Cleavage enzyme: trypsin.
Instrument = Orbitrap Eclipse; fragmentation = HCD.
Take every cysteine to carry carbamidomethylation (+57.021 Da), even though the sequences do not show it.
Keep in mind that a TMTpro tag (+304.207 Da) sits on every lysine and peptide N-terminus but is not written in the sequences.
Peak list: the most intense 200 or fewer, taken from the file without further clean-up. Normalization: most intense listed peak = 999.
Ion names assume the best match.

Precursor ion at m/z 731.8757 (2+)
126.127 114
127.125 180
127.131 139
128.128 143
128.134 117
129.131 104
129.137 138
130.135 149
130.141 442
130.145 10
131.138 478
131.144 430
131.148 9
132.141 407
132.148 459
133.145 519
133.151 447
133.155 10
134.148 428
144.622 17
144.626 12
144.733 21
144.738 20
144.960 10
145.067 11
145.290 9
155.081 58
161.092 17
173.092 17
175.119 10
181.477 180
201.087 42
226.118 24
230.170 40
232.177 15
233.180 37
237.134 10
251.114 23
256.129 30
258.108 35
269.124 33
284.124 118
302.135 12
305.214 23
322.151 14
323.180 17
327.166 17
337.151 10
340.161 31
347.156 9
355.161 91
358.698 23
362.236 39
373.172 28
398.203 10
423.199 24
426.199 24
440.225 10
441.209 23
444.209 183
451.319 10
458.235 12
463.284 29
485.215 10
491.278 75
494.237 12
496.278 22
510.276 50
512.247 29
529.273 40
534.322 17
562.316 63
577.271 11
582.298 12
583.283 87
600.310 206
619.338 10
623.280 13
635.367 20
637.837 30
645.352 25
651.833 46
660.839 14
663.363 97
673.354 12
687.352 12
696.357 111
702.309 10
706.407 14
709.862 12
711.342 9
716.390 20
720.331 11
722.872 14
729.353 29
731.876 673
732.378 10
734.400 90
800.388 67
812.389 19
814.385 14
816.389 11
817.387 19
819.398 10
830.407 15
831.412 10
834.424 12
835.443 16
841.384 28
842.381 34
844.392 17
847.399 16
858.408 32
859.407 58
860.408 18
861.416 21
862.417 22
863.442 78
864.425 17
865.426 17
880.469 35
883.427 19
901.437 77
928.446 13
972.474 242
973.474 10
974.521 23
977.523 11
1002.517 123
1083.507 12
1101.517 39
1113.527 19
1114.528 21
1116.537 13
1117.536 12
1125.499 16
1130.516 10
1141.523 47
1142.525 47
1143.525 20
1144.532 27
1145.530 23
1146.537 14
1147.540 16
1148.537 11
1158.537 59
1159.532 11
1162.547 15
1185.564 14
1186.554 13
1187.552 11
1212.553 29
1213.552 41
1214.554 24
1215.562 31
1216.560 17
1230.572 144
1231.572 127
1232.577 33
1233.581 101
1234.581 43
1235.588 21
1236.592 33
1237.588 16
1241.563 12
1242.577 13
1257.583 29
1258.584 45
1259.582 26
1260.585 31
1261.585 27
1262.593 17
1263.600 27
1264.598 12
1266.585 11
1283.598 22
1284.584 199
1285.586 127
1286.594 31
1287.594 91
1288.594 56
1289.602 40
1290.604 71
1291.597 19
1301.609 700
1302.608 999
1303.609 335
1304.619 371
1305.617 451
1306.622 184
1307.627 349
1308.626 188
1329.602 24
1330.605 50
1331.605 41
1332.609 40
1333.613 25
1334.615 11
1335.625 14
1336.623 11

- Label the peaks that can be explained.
  y2 +AA = 161.092; y4 +GE = 347.156; y5 +P = 444.209; y6 +R = 600.310; y7 +E = 729.353; y8 +A = 800.388; y9 +T = 901.437; y10 +A = 972.474; y11 +E = 1101.517; b1 +G = 362.236; b2 +E = 491.278; b3 +A = 562.316; b4 +T = 663.363; b5 +A = 734.400; b6 +E = 863.442; b7++ +R = 510.276; b10++ +PGE = 651.833; b11++ +A = 687.352; y5-H2O = 426.199; y6-H2O = 582.298; y6-NH3 = 583.283; y7-H2O = 711.342; y9-H2O = 883.427; y11-H2O = 1083.507; b4-H2O = 645.352; b5-H2O = 716.390; b7-NH3 = 1002.517; a2 = 463.284; a3 = 534.322; a4 = 635.367; a5 = 706.407; a6 = 835.443; parent-H2O++ = 722.872; parent++ = 731.876; int. GEA = 258.108; int. PGE = 284.124; int. EAT = 302.135; int. PGEA = 355.161; int. EATA = 373.172; int. ERPG = 440.225; int. TAER = 458.235; whole tag = 305.214; reporter ion = 126.127; reporter ion = 127.125; reporter ion = 127.131; reporter ion = 128.128; reporter ion = 128.134; reporter ion = 129.131; reporter ion = 129.137; reporter ion = 130.135; reporter ion = 130.141; reporter ion = 130.145; reporter ion = 131.138; reporter ion = 131.144; reporter ion = 131.148; reporter ion = 132.141; reporter ion = 132.148; reporter ion = 133.145; reporter ion = 133.151; reporter ion = 133.155; reporter ion = 134.148; parent++ isotope = 732.378; y10 isotope = 973.474

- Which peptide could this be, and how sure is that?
  1) GEATAERPGEAA, confident

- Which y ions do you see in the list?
  y2, y4, y5, y6, y7, y8, y9, y10 and y11.

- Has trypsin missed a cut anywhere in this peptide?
  No missed sites.